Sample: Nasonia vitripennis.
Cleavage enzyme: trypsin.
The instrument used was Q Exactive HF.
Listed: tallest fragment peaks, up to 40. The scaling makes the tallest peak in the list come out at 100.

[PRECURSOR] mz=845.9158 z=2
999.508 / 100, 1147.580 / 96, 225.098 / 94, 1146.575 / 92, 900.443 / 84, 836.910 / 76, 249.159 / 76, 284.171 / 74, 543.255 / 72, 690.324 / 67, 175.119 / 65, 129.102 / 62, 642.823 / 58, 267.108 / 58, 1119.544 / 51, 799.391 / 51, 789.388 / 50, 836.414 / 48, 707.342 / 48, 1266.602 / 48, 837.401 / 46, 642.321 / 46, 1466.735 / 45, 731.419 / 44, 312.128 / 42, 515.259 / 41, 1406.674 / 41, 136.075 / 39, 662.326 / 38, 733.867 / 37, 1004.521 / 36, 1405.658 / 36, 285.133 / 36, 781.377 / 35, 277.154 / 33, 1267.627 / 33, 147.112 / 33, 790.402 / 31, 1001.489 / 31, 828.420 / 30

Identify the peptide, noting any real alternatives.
{"SHSLFDTGDKTPMVR": "99%"}

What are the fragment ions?
175.119 (y1), 225.098 (b2), 312.128 (b3), 731.419 (y6), 733.867 (y13^2), 836.910 (parent-H2O^2), 837.401 (parent-NH3^2), 1004.521 (y9), 1119.544 (y10), 1266.602 (y11), 1466.735 (y13)
Likely interfering peptide: YIEHFVTGSLEEHK [z=2] - 147.112 (y1), 277.154 (b2), 284.171 (y2), 543.255 (b4), 690.324 (b5), 789.388 (b6), 799.391 (y7), 900.443 (y8), 999.508 (y9), 1146.575 (y10), 1147.580 (b10), 1405.658 (b12)